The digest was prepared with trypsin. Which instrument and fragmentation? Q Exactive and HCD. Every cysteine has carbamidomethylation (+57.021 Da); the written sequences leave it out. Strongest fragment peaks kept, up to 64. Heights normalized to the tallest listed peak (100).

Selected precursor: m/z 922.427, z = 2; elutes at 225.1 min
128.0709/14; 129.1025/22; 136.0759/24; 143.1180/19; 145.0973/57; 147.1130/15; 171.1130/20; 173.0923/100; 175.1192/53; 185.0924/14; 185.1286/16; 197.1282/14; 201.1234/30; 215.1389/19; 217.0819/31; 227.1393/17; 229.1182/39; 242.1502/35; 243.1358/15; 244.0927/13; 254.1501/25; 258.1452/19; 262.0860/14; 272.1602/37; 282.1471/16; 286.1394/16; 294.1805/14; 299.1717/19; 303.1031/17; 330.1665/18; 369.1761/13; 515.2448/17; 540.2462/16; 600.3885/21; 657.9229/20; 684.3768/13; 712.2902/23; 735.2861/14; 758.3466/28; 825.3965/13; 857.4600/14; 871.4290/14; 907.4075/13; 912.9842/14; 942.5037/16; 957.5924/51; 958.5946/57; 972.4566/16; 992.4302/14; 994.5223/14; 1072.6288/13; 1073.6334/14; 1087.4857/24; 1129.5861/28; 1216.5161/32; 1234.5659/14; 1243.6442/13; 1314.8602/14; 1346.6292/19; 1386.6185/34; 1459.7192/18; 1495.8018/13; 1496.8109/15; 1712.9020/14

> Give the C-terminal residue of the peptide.
That is lysine (K).

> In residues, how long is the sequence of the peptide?
It has 16 residues.

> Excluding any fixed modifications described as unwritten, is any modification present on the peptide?
No modifications to list.

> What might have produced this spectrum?
TDIQGIEDFLGDMDFK
Match confidence: almost certain

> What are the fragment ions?
mz,ion
129.1025,y(1)-H2O
147.1130,y(1)
217.0819,b(2)
294.1805,y(2)
330.1665,b(3)
515.2448,b(5)
540.2462,y(4)
712.2902,y(6)
825.3965,y(7)
972.4566,y(8)
1087.4857,y(9)
1216.5161,y(10)
1386.6185,y(12)

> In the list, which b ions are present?
b2, b3 and b5.

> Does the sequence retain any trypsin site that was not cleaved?
None present.

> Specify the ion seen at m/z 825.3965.
The m/z 825.3965 peak is y(7), meaning the last 7 residues (LGDMDFK), charge 1+.

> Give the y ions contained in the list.
y1, y2, y4, y6, y7, y8, y9, y10 and y12.